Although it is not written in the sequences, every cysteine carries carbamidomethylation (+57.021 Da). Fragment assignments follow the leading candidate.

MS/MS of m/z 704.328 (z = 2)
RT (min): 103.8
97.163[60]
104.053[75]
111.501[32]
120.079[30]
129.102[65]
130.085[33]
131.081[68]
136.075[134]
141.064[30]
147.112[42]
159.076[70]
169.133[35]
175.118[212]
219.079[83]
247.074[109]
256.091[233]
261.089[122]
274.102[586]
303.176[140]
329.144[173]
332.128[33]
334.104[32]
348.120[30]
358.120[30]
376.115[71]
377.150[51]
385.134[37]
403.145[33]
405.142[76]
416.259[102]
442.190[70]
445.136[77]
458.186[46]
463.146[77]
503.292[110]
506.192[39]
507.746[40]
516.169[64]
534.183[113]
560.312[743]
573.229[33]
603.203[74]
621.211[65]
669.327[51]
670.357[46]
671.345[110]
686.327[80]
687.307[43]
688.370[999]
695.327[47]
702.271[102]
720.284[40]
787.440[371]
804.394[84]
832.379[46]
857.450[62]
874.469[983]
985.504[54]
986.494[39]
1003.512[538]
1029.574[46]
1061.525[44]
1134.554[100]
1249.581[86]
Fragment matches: y1 +R (175.118); y2 +Q (303.176); y3 +I (416.259); y4 +S (503.292); y5 +G (560.312); y6 +Q (688.370); y7 +V (787.440); y8 +S (874.469); y9 +E (1003.512); y10 +M (1134.554); y11 +D (1249.581); b2 +AS (159.076); b3 +D (274.102); b4 +M (405.142); b5 +E (534.183); b6 +S (621.211); b7 +V (720.284); y6-H2O (670.357); y6-NH3 (671.345); y8-NH3 (857.450); y9-H2O (985.504); y9-NH3 (986.494); b2-H2O (141.064); b3-H2O (256.091); b5-H2O (516.169); b6-H2O (603.203); b7-H2O (702.271); a2 (131.081); a4 (377.150); a5 (506.192); p-H2O++ (695.327); int. DM-CO (219.079); int. DM (247.074); int. ME (261.089); int. SDM (334.104); int. MES (348.120); int. DME (376.115); int. SDME (463.146); immonium M (104.053)
Ranking:
  ASDMESVQGSIQR - 99%
Modified residues: none
Calculated monoisotopic mass: 1406.6460 Da
Bond coverage: 11 of 12
Peptide ends: one end was not made by the enzyme

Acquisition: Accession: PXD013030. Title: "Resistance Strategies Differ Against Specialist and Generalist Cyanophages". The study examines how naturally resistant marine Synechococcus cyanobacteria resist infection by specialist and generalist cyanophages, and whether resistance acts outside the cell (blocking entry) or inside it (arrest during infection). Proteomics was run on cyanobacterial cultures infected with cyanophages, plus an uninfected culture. Sample conditions: organism: Synechococcus; treatment: cyanophage infection. Peptides were generated by digestion with trypsin. The measurements used Q Exactive as the mass spectrometer and HCD for fragmentation.